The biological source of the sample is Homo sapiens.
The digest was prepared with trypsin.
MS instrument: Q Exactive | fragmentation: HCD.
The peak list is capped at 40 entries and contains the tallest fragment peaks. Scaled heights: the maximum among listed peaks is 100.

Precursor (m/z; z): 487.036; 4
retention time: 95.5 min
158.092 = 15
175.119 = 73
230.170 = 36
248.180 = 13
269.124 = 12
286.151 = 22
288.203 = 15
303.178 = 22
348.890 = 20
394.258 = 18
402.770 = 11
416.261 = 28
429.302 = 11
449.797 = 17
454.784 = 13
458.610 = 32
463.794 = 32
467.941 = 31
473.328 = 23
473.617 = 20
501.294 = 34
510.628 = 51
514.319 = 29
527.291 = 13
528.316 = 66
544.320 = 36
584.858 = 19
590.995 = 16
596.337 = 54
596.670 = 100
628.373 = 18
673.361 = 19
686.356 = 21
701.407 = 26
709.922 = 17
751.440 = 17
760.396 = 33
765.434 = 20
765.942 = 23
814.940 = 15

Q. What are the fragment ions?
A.
  175.119 y1
  303.178 y2
  416.261 y3
  544.320 y4
  673.361 y5
  760.396 y6
  394.258 b3 2+
  701.407 b8 2+
  467.941 b8 3+
  765.434 b9 2+
  510.628 b9 3+
  158.092 y1-NH3
  286.151 y2-NH3
  527.291 y4-NH3
  463.794 b4-NH3 2+
  528.316 b5-NH3 2+
  584.858 b6-NH3 2+
  628.373 b7-NH3 2+
  230.170 whole tag
  765.942 b9 2+ isotope

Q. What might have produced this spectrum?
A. [+229.1629]-K[+229.1629]AERELSEQIQR, confident